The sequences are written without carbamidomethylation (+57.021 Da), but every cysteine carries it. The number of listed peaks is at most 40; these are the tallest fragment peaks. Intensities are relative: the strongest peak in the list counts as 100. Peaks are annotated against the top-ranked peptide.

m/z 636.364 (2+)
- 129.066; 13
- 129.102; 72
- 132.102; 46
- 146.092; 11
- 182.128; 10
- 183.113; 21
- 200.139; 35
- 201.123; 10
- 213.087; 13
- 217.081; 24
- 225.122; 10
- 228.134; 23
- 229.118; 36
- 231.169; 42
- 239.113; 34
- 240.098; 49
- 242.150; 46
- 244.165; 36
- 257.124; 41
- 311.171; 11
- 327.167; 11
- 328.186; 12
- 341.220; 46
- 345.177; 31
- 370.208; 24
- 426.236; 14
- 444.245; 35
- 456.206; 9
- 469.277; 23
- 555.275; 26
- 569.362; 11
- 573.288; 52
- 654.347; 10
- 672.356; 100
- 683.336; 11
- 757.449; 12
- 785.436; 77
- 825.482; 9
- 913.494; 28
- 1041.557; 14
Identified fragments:
y1 +L 132.102
y2 +V 231.169
b2 +TD 217.081
b3 +K 345.177
b4 +V 444.245
b5 +E 573.288
b6 +V 672.356
b7 +L 785.436
b8 +Q 913.494
b9 +Q 1041.557
y3-H2O 341.220
y4-H2O 469.277
b3-H2O 327.167
b4-H2O 426.236
b5-H2O 555.275
b6-H2O 654.347
a7 757.449
internal QV-CO 200.139
internal VE-CO 201.123
internal QV 228.134
internal VE 229.118
internal LQ 242.150
internal QQ 257.124
internal VEV 328.186
internal LQQ 370.208
Suggested sequence: TDKVEVLQQVL (confident)
PTMs: none
Elemental formula: C56H98N14O19
Monoisotopic mass: 1270.7133 Da
Cleavages seen: 9 of 10
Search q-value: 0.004
Protein: Lactotransferrin (Ltf, P08071)
Location: 619-629
Organism: Mus musculus
Observed mass: 1270.713 Da
Order taken from the database: T1-D2

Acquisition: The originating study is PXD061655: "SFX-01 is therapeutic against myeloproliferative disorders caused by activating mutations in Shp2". The sample analysed here came from Mus musculus. The sample: material: CD11b+ myeloid bone marrow cells; genotype: Ptpn11 D61G heterozygous; time: 2 h; medium: serum-free medium; extract: TiO2-enriched phosphopeptides. The proteins underwent trypsin digestion. MS/MS acquired on Q Exactive.